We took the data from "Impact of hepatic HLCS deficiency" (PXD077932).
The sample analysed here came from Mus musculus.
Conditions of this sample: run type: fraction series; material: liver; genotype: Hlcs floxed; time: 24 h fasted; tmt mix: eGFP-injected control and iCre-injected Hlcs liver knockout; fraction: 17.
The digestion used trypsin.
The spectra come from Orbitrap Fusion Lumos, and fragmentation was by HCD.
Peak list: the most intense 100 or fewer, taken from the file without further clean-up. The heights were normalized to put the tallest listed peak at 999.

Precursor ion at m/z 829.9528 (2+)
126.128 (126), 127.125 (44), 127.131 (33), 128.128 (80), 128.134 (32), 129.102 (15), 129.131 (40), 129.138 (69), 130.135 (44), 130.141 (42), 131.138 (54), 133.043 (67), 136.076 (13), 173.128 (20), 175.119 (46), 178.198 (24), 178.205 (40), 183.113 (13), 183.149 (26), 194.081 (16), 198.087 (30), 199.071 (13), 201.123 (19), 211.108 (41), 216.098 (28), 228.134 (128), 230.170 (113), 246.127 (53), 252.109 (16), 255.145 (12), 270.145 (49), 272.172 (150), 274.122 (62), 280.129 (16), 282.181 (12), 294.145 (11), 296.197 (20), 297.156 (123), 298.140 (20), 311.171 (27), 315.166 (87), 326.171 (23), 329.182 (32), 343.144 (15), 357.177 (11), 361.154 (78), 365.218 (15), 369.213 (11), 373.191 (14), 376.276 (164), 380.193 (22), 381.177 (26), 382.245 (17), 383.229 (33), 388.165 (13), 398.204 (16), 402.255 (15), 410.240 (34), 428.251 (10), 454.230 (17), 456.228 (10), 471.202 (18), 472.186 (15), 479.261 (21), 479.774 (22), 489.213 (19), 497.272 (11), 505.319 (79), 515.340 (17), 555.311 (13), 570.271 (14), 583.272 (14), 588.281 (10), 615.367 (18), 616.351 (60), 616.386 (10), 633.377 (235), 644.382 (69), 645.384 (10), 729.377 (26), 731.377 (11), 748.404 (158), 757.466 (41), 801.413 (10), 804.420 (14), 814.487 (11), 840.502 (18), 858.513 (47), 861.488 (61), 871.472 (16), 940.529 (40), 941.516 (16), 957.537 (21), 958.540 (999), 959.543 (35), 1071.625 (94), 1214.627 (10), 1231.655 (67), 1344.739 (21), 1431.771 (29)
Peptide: VQSLC[+57.0215]IPLDQEK[+229.1629]
ID confidence: confident, 99%
Lower-ranked matches: nothing close
Modified residues: carbamidomethylation on C5 and a TMT 6/10/11-plex tag on K12
Chemical formula: C69[13C]4H124N17[15N]O23S
Theoretical neutral mass: 1657.8912 Da
Protein: Plasmalemma vesicle-associated protein (Plvap, Q91VC4)
Protein positions: 220-231
Species: Mus musculus
Residues the ladder does not order: V1-Q2
Peaks accounted for:
126.128: tag reporter
127.125: tag reporter
127.131: tag reporter
128.128: tag reporter
128.134: tag reporter
129.131: tag reporter
129.138: tag reporter
130.135: tag reporter
130.141: tag reporter
131.138: tag reporter
133.043: immonium C(cam)
173.128: internal SL-CO
183.113: internal SL-H2O
198.087: internal QS-H2O
201.123: internal SL
211.108: b2-NH3
216.098: internal QS
228.134: b2
230.170: cleaved tag
246.127: internal LC[+57.0215]-CO
274.122: internal LC[+57.0215]
297.156: b3-H2O
298.140: b3-NH3
311.171: internal QSL-H2O
315.166: b3
326.171: internal PLD
329.182: internal QSL
343.144: internal SLC[+57.0215]-H2O
357.177: internal LDQ
361.154: internal SLC[+57.0215]
376.276: y1
410.240: b4-H2O
428.251: b4
454.230: internal PLDQ
479.774: y6++
489.213: internal QSLC[+57.0215]
505.319: y2
570.271: b5-H2O
583.272: internal PLDQE
588.281: b5
615.367: y3-H2O
616.351: y3-NH3
633.377: y3
731.377: y4-NH3
748.404: y4
861.488: y5
940.529: y6-H2O
941.516: y6-NH3
958.540: y6
959.543: y6 iso1
1071.625: y7
1214.627: y8-NH3
1231.655: y8
1344.739: y9
1431.771: y10